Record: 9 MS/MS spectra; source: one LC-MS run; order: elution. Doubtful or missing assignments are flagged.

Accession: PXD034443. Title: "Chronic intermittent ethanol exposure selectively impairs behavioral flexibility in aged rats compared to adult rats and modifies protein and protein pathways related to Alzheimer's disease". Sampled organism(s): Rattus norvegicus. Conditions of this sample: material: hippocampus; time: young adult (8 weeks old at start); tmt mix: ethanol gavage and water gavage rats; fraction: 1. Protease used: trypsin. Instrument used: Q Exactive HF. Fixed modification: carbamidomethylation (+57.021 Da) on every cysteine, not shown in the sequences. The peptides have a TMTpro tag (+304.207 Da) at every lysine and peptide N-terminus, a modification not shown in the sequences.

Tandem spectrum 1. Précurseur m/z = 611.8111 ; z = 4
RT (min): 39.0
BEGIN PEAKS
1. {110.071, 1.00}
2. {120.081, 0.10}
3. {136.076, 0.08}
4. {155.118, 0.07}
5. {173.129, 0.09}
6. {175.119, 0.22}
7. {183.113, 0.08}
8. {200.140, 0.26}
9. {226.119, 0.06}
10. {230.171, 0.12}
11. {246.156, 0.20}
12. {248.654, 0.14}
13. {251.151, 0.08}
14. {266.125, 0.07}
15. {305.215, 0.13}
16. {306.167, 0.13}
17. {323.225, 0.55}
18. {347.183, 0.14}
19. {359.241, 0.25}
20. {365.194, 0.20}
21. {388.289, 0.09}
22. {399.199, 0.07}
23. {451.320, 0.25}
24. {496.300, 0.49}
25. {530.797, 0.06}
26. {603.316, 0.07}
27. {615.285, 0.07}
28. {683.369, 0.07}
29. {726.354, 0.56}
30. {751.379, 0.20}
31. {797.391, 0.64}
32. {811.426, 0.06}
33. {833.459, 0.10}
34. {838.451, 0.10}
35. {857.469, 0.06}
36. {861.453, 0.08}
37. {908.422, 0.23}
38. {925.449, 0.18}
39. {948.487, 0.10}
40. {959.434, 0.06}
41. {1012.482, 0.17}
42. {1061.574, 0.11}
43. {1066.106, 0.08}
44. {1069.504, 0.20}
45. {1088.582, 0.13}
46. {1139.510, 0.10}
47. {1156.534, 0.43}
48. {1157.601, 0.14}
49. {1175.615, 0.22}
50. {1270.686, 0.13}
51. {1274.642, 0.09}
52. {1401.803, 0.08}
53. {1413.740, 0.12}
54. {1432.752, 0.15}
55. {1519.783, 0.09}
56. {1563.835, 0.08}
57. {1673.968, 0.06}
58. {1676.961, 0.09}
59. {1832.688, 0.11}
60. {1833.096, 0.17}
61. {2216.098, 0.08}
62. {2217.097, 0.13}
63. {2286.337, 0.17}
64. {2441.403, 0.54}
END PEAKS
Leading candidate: NLHQSGFSLSGSQADDHIAR
Estimated confidence: confident, 99%
Calculated mass: 2443.2165 Da; Protein's organism: Rattus norvegicus
Peak identities:
* 175.119 = y1
* 246.156 = y2
* 359.241 = y3
* 496.300 = y4
* 248.654 = y4²⁺
* 306.167 = y5²⁺
* 726.354 = y6
* 797.391 = y7
* 399.199 = y7²⁺
* 925.449 = y8
* 1012.482 = y9
* 1069.504 = y10
* 1156.534 = y11
* 1088.582 = b7
* 1175.615 = b8
* 1432.752 = b11
* 1519.783 = b12
* 908.422 = y8-NH3
* 1139.510 = y11-NH3
* 1157.601 = b8-H2O
* 1270.686 = b9-H2O
* 251.151 = int LH
* 266.125 = int HQ
* 110.071 = Imm-H
* 120.081 = Imm-F
* 305.215 = tag ion

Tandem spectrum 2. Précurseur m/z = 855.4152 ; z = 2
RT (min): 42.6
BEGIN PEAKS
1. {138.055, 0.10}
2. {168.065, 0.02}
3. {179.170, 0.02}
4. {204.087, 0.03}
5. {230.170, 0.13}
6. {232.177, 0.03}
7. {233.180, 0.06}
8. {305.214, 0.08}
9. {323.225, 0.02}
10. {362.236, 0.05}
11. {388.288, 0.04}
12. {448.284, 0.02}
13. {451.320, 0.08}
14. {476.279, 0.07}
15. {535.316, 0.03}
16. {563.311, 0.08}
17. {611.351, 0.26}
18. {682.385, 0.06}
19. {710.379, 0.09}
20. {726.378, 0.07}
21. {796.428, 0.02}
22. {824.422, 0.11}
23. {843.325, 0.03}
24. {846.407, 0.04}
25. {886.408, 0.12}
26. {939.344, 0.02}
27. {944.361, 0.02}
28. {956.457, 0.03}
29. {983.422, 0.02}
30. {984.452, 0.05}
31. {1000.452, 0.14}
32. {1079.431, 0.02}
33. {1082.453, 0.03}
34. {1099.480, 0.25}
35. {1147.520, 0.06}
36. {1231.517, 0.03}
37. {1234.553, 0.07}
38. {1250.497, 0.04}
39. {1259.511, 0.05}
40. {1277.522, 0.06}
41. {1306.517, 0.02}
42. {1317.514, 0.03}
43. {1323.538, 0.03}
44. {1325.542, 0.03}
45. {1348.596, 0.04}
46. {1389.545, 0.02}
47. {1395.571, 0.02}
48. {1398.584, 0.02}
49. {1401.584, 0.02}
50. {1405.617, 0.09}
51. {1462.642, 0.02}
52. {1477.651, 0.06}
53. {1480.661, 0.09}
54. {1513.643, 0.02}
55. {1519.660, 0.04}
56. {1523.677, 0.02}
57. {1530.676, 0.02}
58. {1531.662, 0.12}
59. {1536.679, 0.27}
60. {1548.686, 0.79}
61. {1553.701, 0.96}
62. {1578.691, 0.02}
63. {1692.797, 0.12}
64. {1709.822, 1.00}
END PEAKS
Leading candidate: GNSFNCDCK
Estimated confidence: confident, 99%
Calculated mass: 1708.8158 Da; Protein's organism: Rattus norvegicus
Peak identities:
* 451.320 = y1
* 611.351 = y2
* 726.378 = y3
* 886.408 = y4
* 1000.452 = y5
* 1147.520 = y6
* 1234.553 = y7
* 1348.596 = y8
* 362.236 = b1
* 476.279 = b2
* 563.311 = b3
* 710.379 = b4
* 824.422 = b5
* 984.452 = b6
* 1099.480 = b7
* 1259.511 = b8
* 983.422 = y5-NH3
* 1082.453 = b7-NH3
* 448.284 = a2
* 535.316 = a3
* 682.385 = a4
* 796.428 = a5
* 956.457 = a6
* 1231.517 = a8
* 846.407 = parent-H2O²⁺
* 1709.822 = parent
* 305.214 = tag ion

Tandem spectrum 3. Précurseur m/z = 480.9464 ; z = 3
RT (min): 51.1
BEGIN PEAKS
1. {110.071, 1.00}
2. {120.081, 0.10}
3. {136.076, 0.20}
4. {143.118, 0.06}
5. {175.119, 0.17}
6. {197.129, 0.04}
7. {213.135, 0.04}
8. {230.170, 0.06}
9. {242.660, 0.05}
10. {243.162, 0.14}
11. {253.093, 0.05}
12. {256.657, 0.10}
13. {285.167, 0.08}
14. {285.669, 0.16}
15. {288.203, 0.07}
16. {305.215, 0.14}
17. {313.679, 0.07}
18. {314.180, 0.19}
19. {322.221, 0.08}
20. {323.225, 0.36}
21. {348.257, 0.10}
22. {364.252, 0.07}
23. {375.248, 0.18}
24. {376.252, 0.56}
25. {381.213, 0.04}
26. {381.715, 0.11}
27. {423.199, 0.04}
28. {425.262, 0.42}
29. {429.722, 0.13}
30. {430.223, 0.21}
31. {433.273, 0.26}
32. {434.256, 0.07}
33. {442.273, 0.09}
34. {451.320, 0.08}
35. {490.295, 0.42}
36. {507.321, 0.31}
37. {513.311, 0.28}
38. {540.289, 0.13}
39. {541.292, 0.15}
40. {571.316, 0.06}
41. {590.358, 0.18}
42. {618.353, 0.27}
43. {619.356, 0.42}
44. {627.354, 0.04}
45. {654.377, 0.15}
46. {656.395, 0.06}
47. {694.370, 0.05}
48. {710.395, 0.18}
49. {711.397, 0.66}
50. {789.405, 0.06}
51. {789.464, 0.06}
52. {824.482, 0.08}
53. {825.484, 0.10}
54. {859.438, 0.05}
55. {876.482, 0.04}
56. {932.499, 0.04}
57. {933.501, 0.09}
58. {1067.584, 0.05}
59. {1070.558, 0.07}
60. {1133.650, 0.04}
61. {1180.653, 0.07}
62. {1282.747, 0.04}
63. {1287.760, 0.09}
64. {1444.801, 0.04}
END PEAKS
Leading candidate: AGGQLGLDHLR
Estimated confidence: confident, 99%
Calculated mass: 1439.8170 Da
Peak identities:
* 175.119 = y1
* 288.203 = y2
* 425.262 = y3
* 213.135 = y3²⁺
* 540.289 = y4
* 710.395 = y6
* 376.252 = b1
* 433.273 = b2
* 490.295 = b3
* 618.353 = b4
* 348.257 = a1
* 590.358 = a4
* 423.199 = int GLDH
* 110.071 = Imm-H
* 305.215 = tag ion

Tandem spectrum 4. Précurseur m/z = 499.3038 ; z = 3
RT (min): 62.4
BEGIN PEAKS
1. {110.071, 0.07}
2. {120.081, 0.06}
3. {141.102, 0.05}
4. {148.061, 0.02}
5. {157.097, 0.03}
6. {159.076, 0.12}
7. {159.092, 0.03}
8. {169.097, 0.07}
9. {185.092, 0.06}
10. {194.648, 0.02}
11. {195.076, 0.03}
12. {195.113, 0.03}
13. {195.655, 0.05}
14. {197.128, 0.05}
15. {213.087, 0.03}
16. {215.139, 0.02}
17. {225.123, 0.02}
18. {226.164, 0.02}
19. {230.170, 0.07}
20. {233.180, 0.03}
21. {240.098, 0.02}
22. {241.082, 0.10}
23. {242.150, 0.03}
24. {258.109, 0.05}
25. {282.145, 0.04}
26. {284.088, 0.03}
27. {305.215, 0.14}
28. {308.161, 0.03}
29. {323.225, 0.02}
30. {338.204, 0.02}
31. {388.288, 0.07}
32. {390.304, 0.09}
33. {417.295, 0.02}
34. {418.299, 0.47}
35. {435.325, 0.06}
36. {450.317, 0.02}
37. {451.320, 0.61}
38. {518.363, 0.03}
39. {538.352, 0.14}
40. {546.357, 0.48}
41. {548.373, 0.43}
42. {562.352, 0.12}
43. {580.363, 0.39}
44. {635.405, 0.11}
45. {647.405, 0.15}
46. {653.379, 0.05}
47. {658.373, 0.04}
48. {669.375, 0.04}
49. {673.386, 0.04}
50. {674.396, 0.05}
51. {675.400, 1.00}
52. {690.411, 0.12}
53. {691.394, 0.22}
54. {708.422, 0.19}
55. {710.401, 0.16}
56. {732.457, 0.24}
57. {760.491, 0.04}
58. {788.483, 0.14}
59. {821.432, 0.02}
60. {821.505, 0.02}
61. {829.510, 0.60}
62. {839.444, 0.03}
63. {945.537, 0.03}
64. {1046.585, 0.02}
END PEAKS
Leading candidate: IQELQEK
Estimated confidence: probable, 95%
Calculated mass: 1494.8903 Da
Peak identities:
* 451.320 = y1
* 226.164 = y1²⁺
* 580.363 = y2
* 708.422 = y3
* 821.505 = y4
* 418.299 = b1
* 546.357 = b2
* 675.400 = b3
* 788.483 = b4
* 562.352 = y2-H2O
* 690.411 = y3-H2O
* 691.394 = y3-NH3
* 658.373 = b3-NH3
* 390.304 = a1
* 518.363 = a2
* 647.405 = a3
* 760.491 = a4
* 240.098 = int QE-H2O
* 242.150 = int LQ
* 258.109 = int QE
* 305.215 = tag ion

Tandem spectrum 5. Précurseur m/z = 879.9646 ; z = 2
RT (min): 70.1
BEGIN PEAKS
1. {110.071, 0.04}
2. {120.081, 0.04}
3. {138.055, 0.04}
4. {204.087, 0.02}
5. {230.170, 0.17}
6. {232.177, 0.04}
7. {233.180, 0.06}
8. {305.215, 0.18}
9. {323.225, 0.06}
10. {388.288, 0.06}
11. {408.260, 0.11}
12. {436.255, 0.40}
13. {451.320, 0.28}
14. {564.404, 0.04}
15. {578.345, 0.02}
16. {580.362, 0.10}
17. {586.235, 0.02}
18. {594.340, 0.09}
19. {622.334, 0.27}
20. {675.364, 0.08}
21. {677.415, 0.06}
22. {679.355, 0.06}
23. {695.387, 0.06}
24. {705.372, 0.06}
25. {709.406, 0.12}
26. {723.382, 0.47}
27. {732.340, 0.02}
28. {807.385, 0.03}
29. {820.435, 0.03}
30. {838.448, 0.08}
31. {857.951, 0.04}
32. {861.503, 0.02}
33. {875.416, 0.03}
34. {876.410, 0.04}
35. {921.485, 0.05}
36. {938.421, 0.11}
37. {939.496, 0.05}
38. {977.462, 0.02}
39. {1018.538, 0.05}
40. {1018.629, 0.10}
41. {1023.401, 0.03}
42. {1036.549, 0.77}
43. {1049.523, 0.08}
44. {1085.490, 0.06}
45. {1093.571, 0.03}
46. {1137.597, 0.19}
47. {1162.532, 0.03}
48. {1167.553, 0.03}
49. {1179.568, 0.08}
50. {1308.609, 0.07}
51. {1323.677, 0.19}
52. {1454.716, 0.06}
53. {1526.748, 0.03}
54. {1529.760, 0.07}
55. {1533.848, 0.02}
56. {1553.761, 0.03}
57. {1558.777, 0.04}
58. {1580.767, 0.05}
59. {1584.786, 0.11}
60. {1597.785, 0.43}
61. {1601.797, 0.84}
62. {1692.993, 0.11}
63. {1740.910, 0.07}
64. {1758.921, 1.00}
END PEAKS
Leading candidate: MWTPTEEEK
Estimated confidence: confident, 99%
Calculated mass: 1757.9155 Da
Peak identities:
* 451.320 = y1
* 580.362 = y2
* 709.406 = y3
* 838.448 = y4
* 939.496 = y5
* 1036.549 = y6
* 1137.597 = y7
* 1323.677 = y8
* 436.255 = b1
* 622.334 = b2
* 723.382 = b3
* 820.435 = b4
* 921.485 = b5
* 1179.568 = b7
* 1308.609 = b8
* 1018.538 = y6-H2O
* 705.372 = b3-H2O
* 408.260 = a1
* 594.340 = a2
* 695.387 = a3
* 1758.921 = parent
* 586.235 = int PTEEE
* 305.215 = tag ion

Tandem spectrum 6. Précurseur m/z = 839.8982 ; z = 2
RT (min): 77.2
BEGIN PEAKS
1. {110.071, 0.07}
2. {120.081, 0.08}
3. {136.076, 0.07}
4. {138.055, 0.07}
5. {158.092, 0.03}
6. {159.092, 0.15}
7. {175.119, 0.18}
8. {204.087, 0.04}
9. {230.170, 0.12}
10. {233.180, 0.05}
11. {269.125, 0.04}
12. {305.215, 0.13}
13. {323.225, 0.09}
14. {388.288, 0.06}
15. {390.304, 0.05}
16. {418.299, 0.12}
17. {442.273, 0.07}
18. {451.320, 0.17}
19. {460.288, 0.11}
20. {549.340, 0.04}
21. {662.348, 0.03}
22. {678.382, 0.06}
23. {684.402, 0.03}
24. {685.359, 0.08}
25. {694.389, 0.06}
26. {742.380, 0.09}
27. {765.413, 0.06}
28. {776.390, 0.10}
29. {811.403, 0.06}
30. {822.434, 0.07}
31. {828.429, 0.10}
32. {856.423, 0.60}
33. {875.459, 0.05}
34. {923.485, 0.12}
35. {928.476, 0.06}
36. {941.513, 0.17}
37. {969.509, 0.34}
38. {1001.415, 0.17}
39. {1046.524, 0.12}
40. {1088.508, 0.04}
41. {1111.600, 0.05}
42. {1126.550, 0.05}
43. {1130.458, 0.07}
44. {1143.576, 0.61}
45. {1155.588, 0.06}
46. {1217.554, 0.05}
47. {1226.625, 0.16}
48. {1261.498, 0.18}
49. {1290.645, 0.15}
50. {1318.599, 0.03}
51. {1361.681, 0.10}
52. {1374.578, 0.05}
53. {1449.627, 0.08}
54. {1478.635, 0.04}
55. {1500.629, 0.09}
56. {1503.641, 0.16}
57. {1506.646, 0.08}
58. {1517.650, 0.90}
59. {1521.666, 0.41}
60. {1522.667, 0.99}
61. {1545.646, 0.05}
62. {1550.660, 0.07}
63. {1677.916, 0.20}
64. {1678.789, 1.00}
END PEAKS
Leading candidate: LMESYCETWR
Estimated confidence: probable, 90%
Calculated mass: 1677.7816 Da
Peak identities:
* 175.119 = y1
* 1001.415 = y7
* 1130.458 = y8
* 1261.498 = y9
* 418.299 = b1
* 549.340 = b2
* 678.382 = b3
* 765.413 = b4
* 928.476 = b5
* 1088.508 = b6
* 1217.554 = b7
* 1318.599 = b8
* 158.092 = y1-NH3
* 390.304 = a1
* 1678.789 = parent
* 136.076 = Imm-Y
* 159.092 = Imm-W
* 305.215 = tag ion

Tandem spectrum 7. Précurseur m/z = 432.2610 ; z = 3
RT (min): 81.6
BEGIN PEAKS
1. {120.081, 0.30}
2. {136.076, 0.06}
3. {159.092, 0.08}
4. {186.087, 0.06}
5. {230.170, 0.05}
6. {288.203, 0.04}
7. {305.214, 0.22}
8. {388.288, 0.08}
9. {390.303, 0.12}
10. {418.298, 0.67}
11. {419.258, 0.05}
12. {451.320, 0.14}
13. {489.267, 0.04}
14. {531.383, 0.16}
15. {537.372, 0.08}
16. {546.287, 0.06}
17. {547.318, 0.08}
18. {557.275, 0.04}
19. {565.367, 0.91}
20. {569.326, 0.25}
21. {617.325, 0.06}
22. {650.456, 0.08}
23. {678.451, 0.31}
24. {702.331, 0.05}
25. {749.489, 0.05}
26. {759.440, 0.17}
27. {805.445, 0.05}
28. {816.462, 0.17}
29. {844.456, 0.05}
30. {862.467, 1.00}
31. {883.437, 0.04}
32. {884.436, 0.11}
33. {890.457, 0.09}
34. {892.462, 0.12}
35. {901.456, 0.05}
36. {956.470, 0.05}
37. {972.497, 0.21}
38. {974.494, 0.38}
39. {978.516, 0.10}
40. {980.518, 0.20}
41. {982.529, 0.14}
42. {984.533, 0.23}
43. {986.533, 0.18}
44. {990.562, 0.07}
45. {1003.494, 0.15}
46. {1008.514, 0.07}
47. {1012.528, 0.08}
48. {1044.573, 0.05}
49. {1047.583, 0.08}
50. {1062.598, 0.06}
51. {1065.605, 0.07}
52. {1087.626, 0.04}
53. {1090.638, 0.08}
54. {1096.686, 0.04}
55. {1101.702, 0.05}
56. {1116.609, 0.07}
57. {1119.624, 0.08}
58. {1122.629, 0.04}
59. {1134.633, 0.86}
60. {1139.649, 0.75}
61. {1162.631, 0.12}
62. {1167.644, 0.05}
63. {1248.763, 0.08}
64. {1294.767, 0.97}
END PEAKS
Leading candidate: LLFEELAR
Estimated confidence: likely, 80%
Peak identities:
* 617.325 = y5
* 418.298 = b1
* 531.383 = b2
* 678.451 = b3
* 390.303 = a1
* 650.456 = a3
* 1294.767 = parent
* 120.081 = Imm-F
* 305.214 = tag ion

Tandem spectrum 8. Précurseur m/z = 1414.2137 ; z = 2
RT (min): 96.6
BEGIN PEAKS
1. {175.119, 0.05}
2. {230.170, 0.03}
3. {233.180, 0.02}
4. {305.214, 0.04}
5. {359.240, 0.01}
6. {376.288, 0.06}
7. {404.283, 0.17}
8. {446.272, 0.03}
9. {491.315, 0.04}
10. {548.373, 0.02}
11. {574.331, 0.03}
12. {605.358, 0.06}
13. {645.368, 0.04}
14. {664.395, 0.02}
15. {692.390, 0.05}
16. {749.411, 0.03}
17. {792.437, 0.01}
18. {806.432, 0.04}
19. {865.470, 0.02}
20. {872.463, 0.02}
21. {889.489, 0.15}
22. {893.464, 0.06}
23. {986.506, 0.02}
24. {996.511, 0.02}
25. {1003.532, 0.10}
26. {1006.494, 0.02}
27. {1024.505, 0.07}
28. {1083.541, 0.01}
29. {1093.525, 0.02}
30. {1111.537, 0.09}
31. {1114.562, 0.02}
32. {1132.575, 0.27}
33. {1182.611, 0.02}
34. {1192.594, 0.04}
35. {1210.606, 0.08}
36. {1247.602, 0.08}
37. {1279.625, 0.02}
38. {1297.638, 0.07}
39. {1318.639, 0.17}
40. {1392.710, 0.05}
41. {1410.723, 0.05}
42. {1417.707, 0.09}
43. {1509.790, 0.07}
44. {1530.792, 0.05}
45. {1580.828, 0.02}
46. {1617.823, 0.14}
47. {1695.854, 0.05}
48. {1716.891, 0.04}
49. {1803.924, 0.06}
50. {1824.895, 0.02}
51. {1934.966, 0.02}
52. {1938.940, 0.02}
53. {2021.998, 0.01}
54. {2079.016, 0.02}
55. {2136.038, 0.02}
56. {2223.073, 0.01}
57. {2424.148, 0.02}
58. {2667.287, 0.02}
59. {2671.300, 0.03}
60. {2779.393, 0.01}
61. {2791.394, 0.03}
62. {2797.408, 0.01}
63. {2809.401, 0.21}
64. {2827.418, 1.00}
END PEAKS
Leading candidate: VSNSGGSMSVSLVADENPFAQSALR
Estimated confidence: confident, 99%
Calculated mass: 2826.4143 Da; Protein's organism: Rattus norvegicus
Peak identities:
* 175.119 = y1
* 359.240 = y3
* 446.272 = y4
* 574.331 = y5
* 645.368 = y6
* 792.437 = y7
* 889.489 = y8
* 1003.532 = y9
* 1132.575 = y10
* 1247.602 = y11
* 1318.639 = y12
* 1417.707 = y13
* 1530.792 = y14
* 1617.823 = y15
* 1716.891 = y16
* 1803.924 = y17
* 1934.966 = y18
* 2021.998 = y19
* 2079.016 = y20
* 2136.038 = y21
* 2223.073 = y22
* 2424.148 = y24
* 404.283 = b1
* 491.315 = b2
* 605.358 = b3
* 692.390 = b4
* 749.411 = b5
* 806.432 = b6
* 893.464 = b7
* 1024.505 = b8
* 1111.537 = b9
* 1210.606 = b10
* 1297.638 = b11
* 1410.723 = b12
* 1509.790 = b13
* 1580.828 = b14
* 1695.854 = b15
* 1824.895 = b16
* 1938.940 = b17
* 872.463 = y8-NH3
* 986.506 = y9-NH3
* 1114.562 = y10-H2O
* 1006.494 = b8-H2O
* 1093.525 = b9-H2O
* 1192.594 = b10-H2O
* 1279.625 = b11-H2O
* 1392.710 = b12-H2O
* 376.288 = a1
* 664.395 = a4
* 865.470 = a7
* 996.511 = a8
* 1083.541 = a9
* 1182.611 = a10
* 2827.418 = parent
* 305.214 = tag ion

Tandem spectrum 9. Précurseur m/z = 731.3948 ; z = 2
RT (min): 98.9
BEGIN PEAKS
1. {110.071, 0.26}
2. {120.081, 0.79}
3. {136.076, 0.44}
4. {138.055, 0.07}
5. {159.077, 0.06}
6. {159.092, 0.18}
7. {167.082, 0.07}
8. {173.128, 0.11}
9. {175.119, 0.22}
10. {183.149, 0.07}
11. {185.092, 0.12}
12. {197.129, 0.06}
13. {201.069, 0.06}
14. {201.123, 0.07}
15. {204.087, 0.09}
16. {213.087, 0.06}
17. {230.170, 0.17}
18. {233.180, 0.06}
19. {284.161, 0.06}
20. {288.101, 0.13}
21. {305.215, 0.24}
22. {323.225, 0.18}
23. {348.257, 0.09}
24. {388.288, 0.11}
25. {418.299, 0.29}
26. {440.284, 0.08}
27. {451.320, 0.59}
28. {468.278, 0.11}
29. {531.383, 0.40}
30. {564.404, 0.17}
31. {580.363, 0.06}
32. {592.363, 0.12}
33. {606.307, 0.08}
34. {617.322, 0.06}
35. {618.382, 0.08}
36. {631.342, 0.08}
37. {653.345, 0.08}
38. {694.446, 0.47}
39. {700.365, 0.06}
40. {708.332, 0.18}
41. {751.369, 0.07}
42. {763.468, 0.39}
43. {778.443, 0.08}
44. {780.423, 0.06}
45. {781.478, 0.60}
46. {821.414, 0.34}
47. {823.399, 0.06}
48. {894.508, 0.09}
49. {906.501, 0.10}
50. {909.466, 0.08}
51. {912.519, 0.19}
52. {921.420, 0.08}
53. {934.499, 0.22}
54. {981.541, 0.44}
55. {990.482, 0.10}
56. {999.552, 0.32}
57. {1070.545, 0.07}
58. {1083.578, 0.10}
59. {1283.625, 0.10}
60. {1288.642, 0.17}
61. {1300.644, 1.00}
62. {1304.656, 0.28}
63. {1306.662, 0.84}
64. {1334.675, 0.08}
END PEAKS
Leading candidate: SSIWQFFSR
Estimated confidence: probable, 90%
Calculated mass: 1460.7737 Da; Protein's organism: Rattus norvegicus
Peak identities:
* 175.119 = y1
* 1070.545 = y8
* 592.363 = b3
* 778.443 = b4
* 906.501 = b5
* 120.081 = Imm-F
* 159.092 = Imm-W
* 305.215 = tag ion